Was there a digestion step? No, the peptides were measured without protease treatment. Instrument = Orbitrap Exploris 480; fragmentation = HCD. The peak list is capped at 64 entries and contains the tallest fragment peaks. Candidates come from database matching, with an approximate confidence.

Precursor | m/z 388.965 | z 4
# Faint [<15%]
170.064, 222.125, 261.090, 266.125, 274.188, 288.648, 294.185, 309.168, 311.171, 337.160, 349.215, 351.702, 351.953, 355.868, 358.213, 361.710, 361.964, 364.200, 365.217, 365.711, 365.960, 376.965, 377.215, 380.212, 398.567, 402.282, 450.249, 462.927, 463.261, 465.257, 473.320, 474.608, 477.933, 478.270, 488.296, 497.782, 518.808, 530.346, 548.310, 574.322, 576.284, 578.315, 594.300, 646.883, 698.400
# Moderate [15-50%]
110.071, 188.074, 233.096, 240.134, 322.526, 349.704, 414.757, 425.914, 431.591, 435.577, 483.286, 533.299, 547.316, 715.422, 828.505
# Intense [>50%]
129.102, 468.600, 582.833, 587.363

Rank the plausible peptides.
MEKAGAHLQGGAKRV
Estimated confidence: very strong

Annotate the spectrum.
| m/z | ion |
|---|---|
| 110.071 | imm(H) |
| 233.096 | a2 |
| 261.090 | b2 |
| 266.125 | int(GAH) |
| 274.188 | y2 |
| 294.185 | y6(2+) |
| 322.526 | y9(3+) |
| 337.160 | int(AGAH) |
| 349.704 | y7-17(2+) |
| 358.213 | y7(2+) |
| 365.217 | y11(3+) |
| 402.282 | y3 |
| 414.757 | y8(2+) |
| 431.591 | y13(3+) |
| 450.249 | int(AHLQ) |
| 473.320 | y4 |
| 474.608 | y14(3+) |
| 483.286 | y9(2+) |
| 518.808 | y10(2+) |
| 530.346 | y5 |
| 547.316 | y11(2+) |
| 574.322 | y12-17(2+) |
| 576.284 | b12(2+) |
| 582.833 | y12(2+) |
| 587.363 | y6 |
| 646.883 | y13(2+) |
| 698.400 | y7-17 |
| 715.422 | y7 |
| 828.505 | y8 |

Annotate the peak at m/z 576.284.
The annotation at m/z 576.284 is b12(2+), which stands for the first 12 residues (MEKAGAHLQGGA), charge 2+.